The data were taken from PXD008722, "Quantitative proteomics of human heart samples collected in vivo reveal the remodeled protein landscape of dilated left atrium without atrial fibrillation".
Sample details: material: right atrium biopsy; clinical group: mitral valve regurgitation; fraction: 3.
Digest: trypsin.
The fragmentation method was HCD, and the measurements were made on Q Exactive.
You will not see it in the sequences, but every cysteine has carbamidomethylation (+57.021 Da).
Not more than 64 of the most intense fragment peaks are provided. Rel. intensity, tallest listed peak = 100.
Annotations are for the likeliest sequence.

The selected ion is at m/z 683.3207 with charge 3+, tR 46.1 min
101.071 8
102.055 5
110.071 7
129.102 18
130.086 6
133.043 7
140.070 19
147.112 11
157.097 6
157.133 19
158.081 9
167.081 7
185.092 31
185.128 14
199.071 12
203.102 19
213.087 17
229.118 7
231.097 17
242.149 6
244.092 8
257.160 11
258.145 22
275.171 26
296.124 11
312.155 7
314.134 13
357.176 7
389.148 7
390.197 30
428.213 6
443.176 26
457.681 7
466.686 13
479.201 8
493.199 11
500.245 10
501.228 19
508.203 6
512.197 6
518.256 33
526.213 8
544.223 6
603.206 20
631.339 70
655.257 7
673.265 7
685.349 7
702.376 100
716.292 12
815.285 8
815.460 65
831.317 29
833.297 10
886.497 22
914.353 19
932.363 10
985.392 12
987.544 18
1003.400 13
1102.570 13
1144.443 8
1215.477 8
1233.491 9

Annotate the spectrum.
y1 +K 147.112 | y2 +Q 275.171 | y3 +D 390.197 | y4 +Q 518.256 | y5 +L 631.339 | y6 +A 702.376 | y7 +L 815.460 | y8 +A 886.497 | y9 +T 987.544 | y10 +D 1102.570 | b2 +ET 231.097 | b5 +PSE 544.223 | b6 +E 673.265 | b7 +C 833.297 | b11 1233.491 | y1-H2O 129.102 | y1-NH3 130.086 | y2-H2O 257.160 | y2-NH3 258.145 | y4-H2O 500.245 | y4-NH3 501.228 | y6-NH3 685.349 | b2-H2O 213.087 | b5-H2O 526.213 | b6-H2O 655.257 | b7-H2O 815.285 | b10-H2O 1144.443 | b11-H2O 1215.477 | a1 102.055 | a2 203.102 | int(PS-CO) 157.097 | int(AL-CO) 157.133 | int(PS-H2O) 167.081 | int(PS) 185.092 | int(AL) 185.128 | int(LD) 229.118 | int(LQ) 242.149 | int(QD) 244.092 | int(PSE-H2O) 296.124 | int(PSE) 314.134 | int(LQD) 357.176 | int(CLD) 389.148 | int(ALQD) 428.213 | int(PSEE) 443.176 | int(PSEEC) 603.206 | int(PSEECL) 716.292 | immonium Q 101.071 | immonium C(cam) 133.043

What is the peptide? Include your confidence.
ETPSEECLDTALALQDQK - near certain, 99%